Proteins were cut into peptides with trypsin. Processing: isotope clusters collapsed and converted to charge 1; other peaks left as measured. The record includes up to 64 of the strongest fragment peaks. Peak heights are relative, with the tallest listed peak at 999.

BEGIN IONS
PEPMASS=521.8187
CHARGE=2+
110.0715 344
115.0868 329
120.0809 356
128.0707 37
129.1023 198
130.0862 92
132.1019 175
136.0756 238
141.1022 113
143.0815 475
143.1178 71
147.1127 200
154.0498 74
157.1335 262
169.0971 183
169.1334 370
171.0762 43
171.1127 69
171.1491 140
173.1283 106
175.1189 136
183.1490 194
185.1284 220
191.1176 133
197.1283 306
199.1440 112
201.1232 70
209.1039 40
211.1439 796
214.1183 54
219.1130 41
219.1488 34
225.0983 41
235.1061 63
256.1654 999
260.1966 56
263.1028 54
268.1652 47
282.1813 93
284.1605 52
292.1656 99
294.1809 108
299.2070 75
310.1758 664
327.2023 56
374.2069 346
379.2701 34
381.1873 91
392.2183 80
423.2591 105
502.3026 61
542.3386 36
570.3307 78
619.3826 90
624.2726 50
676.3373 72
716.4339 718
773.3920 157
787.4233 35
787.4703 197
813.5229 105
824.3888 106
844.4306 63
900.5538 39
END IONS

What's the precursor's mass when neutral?
In daltons, 1041.623, from (m/z − 1.00728) × 2.

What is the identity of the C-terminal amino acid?
Lysine (K)

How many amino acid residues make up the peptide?
It has 10 residues.

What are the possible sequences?
AALAPVPLYK (prob. 0.99)

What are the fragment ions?
a(2) at 115.0868, y(1)-H2O at 129.1023, y(1)-NH3 at 130.0862, Y immonium at 136.0756, b(2) at 143.0815, y(1) at 147.1127, b(3) at 256.1654, int(APV) at 268.1652, int(LAP) at 282.1813, y(2)-H2O at 292.1656, int(PVP) at 294.1809, a(4) at 299.2070, y(2) at 310.1758, b(4) at 327.2023, int(PLY) at 374.2069, y(3) at 423.2591, y(4)-H2O at 502.3026, int(PVPLY) at 570.3307, y(5) at 619.3826, y(6) at 716.4339, y(7) at 787.4703, y(8) at 900.5538

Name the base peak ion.
m/z 256.1654 = b(3); the first 3 residues (AAL), charge 1+.

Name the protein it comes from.
Adenosine 3'-phospho 5'-phosphosulfate transporter 1 (LOC118278155, A0A9R0DH42, Spodoptera frugiperda), residues 182 to 191; it is shared, with other genes numbering 1.